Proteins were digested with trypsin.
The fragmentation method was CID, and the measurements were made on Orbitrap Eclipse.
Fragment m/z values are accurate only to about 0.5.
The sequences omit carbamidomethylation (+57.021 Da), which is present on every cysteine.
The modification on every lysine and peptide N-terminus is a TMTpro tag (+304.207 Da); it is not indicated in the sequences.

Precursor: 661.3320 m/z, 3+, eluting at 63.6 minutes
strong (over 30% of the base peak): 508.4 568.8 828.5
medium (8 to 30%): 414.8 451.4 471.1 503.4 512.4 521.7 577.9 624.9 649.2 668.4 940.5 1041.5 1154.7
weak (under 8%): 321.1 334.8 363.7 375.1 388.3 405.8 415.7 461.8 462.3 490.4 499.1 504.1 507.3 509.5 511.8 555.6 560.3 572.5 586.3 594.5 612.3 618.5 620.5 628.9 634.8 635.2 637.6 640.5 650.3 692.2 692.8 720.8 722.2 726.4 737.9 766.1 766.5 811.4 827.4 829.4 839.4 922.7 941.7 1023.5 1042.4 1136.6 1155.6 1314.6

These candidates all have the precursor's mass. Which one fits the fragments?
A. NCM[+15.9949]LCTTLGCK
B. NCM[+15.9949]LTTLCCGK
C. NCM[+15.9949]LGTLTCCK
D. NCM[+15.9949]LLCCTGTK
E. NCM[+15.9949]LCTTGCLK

NCM[+15.9949]LTTLCCGK (B). Matching b and y ions: 8 for A, 16 for B, 5 for C, 5 for D and 5 for E.

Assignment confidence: 0.99
Annotation: y1 (451.4) | y2 (508.4) | y3 (668.4) | y3^2 (334.8) | y4 (828.5) | y4^2 (414.8) | y7^2 (572.5) | b4 (839.4) | b5 (940.5) | b6 (1041.5) | b7 (1154.7) | b7^2 (577.9) | b8 (1314.6) | b9^2 (737.9) | b10^2 (766.5) | y2-18 (490.4) | b6-18 (1023.5) | b6-18^2 (512.4) | b7-18 (1136.6) | b7-18^2 (568.8) | b5^2 or y5^2 (471.1) | y6^2 or b6^2 (521.7) | b8-18^2 or b8-17^2 (649.2) | y2 isotope (509.5) | y4 isotope (829.4) | b7 isotope (1155.6)